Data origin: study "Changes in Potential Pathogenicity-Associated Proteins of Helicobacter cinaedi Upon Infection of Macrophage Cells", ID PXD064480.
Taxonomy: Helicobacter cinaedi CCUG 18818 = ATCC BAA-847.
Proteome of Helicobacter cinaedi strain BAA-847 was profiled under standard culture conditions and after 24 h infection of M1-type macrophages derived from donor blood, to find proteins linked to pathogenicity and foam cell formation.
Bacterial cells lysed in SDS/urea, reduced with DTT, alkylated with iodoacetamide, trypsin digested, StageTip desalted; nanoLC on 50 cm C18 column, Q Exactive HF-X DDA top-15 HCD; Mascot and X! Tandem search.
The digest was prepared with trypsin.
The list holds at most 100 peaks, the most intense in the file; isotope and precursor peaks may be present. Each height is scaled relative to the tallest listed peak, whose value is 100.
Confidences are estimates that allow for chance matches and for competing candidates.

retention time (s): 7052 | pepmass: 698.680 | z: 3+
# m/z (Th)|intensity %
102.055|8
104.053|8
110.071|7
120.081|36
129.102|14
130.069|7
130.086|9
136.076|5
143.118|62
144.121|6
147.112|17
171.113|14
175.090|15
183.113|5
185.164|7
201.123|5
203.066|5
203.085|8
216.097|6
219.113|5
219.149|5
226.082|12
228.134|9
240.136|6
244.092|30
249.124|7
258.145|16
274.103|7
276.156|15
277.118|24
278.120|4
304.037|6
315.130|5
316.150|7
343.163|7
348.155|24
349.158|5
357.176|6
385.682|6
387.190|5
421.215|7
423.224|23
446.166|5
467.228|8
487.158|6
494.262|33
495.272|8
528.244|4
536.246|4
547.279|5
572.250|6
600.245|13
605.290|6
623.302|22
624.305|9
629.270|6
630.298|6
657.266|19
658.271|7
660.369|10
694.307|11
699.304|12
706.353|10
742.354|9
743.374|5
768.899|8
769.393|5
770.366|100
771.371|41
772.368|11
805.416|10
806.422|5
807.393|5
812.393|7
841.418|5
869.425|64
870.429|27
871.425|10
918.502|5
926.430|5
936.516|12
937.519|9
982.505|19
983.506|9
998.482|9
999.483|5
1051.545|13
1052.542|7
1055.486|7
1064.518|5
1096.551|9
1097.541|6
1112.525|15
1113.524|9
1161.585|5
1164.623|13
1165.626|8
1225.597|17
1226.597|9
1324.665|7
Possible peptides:
1. GIM(+15.99)DSHIVINEVFEAFEK, 99%
Formula: C94H144N22O30S
Calculated mass: 2093.0139 Da
Intensity explained: 73%
Cleavages seen: 13 of 17
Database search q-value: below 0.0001
Protein match: Pyruvate flavodoxin oxidoreductase subunit alpha (porA, A0AAI8MHN1)
Protein positions: 234-251
Residues whose order the peaks leave open: G1-I2, M3-H6
Marked peaks: b7 770.366, b8 869.425, a2 143.118, b7 13C 771.371, imm(F) 120.081, y4 494.262, int NE 244.092, b8 13C 870.429, int FE 277.118, int FEA 348.155, y3 423.224, y5 623.302, b6 657.266, b9 982.505, y1 147.112, b11 1225.597, y2-H2O 258.145, y9 1112.525, y2 276.156, b2 171.113, y1-H2O 129.102, int NE-H2O 226.082, b7 13C2 772.368, b7-CH4SO 706.353, b8 13C2 871.425, b9 13C 983.506, a7 742.354, y5 13C 624.305, y1-NH3 130.086, y9 13C 1113.524, y8 998.482, b11 13C 1226.597, b10 1096.551, int IN 228.134, imm(M) 104.053, imm(E) 102.055, int FE-CO 249.124, imm(H) 110.071, b6 13C 658.271, y2-NH3++ 130.069, int NEV 343.163, b12 1324.665, y5-H2O 605.290, int INE 357.176, a6 629.270, b7++ 385.682, int NE-CO 216.097, a2 13C 144.121, b11-CH4SO 1161.585, b9-CH4SO 918.502, int AF 219.113, int FEA 13C 349.158, y8 13C 999.483, int DS 203.066, int FE 13C 278.120